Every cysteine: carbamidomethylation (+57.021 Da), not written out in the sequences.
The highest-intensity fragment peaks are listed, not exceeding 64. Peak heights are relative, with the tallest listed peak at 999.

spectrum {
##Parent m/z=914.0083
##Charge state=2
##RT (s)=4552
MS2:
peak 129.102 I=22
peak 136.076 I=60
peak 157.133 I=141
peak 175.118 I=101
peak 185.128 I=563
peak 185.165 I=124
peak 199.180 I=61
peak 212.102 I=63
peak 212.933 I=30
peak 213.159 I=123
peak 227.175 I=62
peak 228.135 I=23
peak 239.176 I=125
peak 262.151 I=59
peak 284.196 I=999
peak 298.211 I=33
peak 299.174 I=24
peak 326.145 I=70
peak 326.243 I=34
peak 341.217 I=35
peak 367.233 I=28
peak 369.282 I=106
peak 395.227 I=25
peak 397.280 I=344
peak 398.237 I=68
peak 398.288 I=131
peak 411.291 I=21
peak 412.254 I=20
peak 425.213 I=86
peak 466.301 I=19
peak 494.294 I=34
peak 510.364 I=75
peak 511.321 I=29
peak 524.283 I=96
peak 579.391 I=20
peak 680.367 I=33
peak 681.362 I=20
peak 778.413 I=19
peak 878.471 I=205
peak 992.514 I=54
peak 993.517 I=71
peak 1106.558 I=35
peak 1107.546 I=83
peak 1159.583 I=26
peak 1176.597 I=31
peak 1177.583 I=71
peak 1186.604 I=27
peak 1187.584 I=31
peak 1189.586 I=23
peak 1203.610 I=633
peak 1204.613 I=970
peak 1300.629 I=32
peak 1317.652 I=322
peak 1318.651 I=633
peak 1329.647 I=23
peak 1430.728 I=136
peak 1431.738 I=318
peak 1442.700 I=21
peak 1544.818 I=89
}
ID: ALVIINPNNPTGVVYSR (confidence 0.99)
Precursor mass error: -1.6 ppm | Matched intensity: 60% | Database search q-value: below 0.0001 | Measured neutral mass: 1826.002 Da
Ion assignments:
ion	m/z
imm. Y	136.076
a2+	157.133
y1+	175.118
b2+	185.128
int(LV-CO)	185.165
int(II-CO)	199.180
int(NP)	212.102
int(LV)	213.159
int(II)	227.175
int(IN)	228.135
y2+	262.151
b3+	284.196
int(NPN)	326.145
int(LVI)	326.243
int(IIN)	341.217
a4+	369.282
b4+	397.280
y3+	425.213
b5+	510.364
y4+	524.283
y6+	680.367
y8+	878.471
y9+	992.514
y10+	1106.558
y11+	1203.610
y12-NH3+	1300.629
y12+	1317.652
y13+	1430.728

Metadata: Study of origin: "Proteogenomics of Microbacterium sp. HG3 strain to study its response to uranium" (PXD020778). Organism(s): Microbacterium sp. Sample details: strain: HG3. Enzyme used for proteolysis: trypsin. Measurements were performed with Q Exactive HF as the instrument.